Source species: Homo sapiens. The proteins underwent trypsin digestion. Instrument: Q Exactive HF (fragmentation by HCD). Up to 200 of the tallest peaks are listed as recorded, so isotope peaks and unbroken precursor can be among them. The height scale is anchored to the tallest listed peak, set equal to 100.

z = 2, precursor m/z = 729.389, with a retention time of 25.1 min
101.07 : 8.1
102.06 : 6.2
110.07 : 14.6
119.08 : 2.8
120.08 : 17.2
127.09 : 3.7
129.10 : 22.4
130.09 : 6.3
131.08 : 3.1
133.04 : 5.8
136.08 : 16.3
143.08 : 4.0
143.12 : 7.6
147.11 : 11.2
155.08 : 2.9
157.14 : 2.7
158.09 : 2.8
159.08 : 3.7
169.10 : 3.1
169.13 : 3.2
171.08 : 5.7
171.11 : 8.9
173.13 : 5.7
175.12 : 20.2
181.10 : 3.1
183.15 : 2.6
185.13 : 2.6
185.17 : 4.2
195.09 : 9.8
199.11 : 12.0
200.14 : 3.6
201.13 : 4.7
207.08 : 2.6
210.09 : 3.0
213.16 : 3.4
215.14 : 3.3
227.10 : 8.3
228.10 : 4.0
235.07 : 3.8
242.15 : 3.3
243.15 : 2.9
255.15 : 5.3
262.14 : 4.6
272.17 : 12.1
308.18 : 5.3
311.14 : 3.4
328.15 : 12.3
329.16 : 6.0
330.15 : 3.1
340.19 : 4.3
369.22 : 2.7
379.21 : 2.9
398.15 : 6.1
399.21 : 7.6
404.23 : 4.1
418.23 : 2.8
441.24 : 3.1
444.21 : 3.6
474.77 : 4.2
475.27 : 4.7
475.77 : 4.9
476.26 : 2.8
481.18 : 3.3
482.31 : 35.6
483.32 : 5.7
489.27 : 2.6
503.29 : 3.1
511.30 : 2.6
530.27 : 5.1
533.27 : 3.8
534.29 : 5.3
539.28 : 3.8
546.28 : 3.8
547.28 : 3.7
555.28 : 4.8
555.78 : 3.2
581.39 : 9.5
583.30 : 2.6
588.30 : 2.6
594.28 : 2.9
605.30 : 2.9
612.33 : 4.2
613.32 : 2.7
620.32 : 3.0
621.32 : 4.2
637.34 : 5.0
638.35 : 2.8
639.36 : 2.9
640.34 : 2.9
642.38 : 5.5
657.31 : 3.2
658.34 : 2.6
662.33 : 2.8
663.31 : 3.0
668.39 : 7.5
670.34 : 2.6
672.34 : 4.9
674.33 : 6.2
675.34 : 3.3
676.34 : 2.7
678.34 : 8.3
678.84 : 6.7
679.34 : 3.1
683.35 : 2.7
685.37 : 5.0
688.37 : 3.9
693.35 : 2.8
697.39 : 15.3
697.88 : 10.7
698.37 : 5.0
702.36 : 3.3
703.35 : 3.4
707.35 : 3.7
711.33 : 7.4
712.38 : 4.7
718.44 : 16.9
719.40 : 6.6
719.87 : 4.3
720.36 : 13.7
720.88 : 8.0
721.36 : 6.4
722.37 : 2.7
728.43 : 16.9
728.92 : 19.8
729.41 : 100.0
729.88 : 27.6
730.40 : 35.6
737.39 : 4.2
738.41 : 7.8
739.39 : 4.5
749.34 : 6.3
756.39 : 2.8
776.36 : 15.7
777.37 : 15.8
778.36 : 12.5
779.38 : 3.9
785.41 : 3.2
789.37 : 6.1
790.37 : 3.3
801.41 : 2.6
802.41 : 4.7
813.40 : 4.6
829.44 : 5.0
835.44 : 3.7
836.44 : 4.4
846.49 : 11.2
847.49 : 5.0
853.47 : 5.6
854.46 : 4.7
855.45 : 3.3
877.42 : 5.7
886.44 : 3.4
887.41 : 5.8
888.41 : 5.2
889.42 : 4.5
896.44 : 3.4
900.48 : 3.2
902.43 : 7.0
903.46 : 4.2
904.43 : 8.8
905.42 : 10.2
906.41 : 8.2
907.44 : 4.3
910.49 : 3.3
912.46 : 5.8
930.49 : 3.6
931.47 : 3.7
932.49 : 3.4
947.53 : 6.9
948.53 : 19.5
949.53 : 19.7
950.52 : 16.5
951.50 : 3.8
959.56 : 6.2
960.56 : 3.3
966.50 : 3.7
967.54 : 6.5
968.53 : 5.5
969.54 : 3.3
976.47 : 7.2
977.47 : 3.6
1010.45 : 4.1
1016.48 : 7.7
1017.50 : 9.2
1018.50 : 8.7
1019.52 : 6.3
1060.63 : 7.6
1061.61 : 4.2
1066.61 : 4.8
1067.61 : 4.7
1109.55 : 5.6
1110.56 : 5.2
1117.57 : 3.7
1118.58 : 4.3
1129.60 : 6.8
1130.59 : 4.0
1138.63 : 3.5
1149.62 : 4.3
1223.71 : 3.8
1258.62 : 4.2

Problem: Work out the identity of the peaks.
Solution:
175.12 y1
272.17 y2
482.31 y4
581.39 y5
718.44 y6
846.49 y7
959.56 y8
1060.63 y9
1223.71 y10
235.07 b2
398.15 b3
976.47 b8
158.09 y1-NH3
255.15 y2-NH3
171.08 b2-CH4SO
481.18 b4-H2O
813.40 b7-CH4SO
207.08 a2
697.39 prec-CH4SO²⁺
720.88 prec-NH3²⁺
379.21 int LQH
101.07 imm(Q)
110.07 imm(H)
136.08 imm(Y)
483.32 y4 M+1
847.49 y7 M+1
960.56 y8 M+1
977.47 b8 M+1

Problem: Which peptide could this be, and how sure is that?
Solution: M[Oxidation]SYTLQHVPIPR
Confidence: secure, 99%
Further peaks fit a co-eluting peptide: TPELNLDQFHDK/2 at m/z 728.86, with y1 147.11, b2 199.11, y2 262.14, b3 328.15, b4 441.24, b5 555.28, y5 674.33, y10 1258.62